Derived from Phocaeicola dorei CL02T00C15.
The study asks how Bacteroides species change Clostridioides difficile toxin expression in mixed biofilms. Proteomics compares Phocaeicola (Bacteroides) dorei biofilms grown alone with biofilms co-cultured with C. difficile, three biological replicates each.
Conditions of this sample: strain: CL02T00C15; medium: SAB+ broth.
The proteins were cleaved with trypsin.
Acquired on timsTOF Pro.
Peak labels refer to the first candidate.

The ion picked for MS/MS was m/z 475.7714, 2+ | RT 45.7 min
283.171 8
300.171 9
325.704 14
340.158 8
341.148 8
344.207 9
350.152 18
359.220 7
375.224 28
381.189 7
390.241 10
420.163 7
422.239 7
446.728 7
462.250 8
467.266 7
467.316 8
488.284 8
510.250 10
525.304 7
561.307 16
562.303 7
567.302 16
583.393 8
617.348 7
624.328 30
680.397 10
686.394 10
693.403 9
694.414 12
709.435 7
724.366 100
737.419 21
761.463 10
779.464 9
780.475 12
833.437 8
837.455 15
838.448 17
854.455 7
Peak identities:
* 724.366 = y(5)
* 375.224 = y(3)
* 561.307 = y(4)
* 837.455 = y(6)
* 390.241 = b(3)
Proposed peptide: IIYWLDK
Confidence: very likely
Formula: C48H71N9O11 | Monoisotopic mass: 949.5273 Da | Mass error: +1.0 ppm | Cleavages seen: 4 of 6 | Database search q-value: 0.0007 | Neutral mass: 949.528 Da